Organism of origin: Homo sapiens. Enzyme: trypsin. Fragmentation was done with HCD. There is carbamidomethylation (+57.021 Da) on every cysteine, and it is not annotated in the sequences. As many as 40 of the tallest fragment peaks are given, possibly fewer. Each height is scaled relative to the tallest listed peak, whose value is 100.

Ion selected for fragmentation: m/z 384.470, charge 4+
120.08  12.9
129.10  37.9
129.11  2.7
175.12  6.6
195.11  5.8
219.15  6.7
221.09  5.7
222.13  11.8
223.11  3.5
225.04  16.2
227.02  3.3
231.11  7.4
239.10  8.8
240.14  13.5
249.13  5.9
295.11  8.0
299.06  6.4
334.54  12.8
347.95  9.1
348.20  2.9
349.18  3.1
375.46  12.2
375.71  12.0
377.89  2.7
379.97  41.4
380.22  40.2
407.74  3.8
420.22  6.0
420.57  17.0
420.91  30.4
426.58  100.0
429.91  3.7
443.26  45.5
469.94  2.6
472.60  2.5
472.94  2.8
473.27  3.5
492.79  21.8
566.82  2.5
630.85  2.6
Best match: EKEFVARVRASSR
ID confidence: probable
Modified residues: none
Intensity explained: 57%
Measured neutral mass: 1533.851 Da
Order not fixed by the main ion series: E1-K2, E3-F4, V5-R9
Interpreted peaks:
175.12  y1
349.18  y3
420.22  y4
334.54  y9^3
426.58  y11^3
407.74  y7-NH3^2
443.26  y8-NH3^2
492.79  y9-NH3^2
630.85  y11-NH3^2
240.14  b2-H2O
379.97  parent-H2O^4
380.22  parent-NH3^4
120.08  imm F